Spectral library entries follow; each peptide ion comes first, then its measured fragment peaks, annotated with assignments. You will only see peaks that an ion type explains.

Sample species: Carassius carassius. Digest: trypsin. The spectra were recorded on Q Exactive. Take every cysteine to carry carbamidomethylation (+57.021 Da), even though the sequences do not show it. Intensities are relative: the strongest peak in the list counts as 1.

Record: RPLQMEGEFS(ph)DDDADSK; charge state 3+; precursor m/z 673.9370
234.143:0.22 [y2]  367.245:0.08 [b3]  491.194:0.22 [y9-H3PO4 2+]  495.304:0.36 [b4]  598.350:0.08 [a5]  626.351:0.27 [b5]
755.386:0.44 [b6]  812.403:0.53 [b7]  834.306:0.29 [y8-H3PO4]  941.448:1.00 [b8]  981.378:0.43 [y9-H3PO4]
Conf.: good

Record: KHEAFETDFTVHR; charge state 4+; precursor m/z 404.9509
156.592:0.07 [y2 2+]  175.119:0.51 [y1]  217.082:0.15 [internal TD]  266.160:0.07 [b2]  267.109:0.07 [internal HE]  277.118:0.09 [internal FE]
294.167:0.08 [y2-H2O]  312.178:0.74 [y2]  371.679:0.06 [b6 2+]  377.192:0.15 [b3-H2O]  378.177:0.09 [b3-NH3]  387.699:0.14 [y6 2+]
411.246:0.80 [y3]  448.233:0.10 [b4-H2O]  449.213:0.16 [b4-NH3]  466.240:0.11 [b4]  470.713:0.06 [b8-H2O 2+]  512.294:0.94 [y4]
585.314:0.24 [a5]  596.284:0.09 [b5-NH3]  613.308:0.09 [b5]  659.361:1.00 [y5]  774.390:0.33 [y6]  875.437:0.31 [y7]
958.417:0.29 [b8]  986.469:0.21 [y8-H2O]
Conf.: firm

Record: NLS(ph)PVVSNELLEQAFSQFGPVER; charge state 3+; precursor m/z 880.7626
175.119:0.13 [y1]  243.133:0.16 [internal EL]  395.135:0.12 [b3]  500.283:0.46 [y4]  557.303:1.00 [y5]  592.347:0.21 [b6-H3PO4]
704.369:0.93 [y6]  832.430:0.20 [y7]  919.462:0.82 [y8]  1066.523:0.91 [y9]  1137.564:0.18 [y10]  1394.668:0.19 [y12]
Conf.: firm